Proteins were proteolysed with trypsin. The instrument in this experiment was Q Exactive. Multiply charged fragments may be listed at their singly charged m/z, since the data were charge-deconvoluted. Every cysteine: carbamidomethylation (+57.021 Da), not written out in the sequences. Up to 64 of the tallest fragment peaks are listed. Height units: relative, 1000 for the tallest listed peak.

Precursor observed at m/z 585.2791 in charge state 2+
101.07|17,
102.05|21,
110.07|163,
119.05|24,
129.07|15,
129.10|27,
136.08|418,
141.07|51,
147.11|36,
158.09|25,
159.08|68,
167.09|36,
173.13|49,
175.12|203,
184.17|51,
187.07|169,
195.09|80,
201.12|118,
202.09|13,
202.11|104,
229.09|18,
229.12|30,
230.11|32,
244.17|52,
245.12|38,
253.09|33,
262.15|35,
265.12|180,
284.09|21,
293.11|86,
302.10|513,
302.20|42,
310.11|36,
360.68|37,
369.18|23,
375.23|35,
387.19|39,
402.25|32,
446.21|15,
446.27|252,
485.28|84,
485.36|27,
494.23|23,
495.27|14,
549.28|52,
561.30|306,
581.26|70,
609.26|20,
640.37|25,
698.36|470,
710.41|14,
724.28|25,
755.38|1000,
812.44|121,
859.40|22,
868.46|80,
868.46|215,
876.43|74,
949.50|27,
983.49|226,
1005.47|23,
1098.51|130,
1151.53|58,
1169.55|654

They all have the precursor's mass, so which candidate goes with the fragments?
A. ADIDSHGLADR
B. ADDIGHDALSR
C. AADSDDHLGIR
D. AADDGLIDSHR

B, sequence ADDIGHDALSR. Ion types: b and y; matched: 5 for A, 14 for B, 2 for C and 2 for D.

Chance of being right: 99%
Labelled peaks: H immonium 110.07, y1-NH3 158.09, a2 159.08, int(GH-CO) 167.09, int(LS-CO) 173.13, y1 175.12, b2 187.07, int(GH) 195.09, int(LS) 201.12, int(DI) 229.12, y2-NH3 245.12, int(HD) 253.09, y2 262.15, b3-H2O 284.09, b3 302.10, int(GHD) 310.11, y3 375.23, int(DALS) 387.19, y4 446.27, y5 561.30, a6 581.26, b6 609.26, y6 698.36, b7 724.28, y7 755.38, y8 868.46, y9 983.49, y10 1098.51, p 1169.55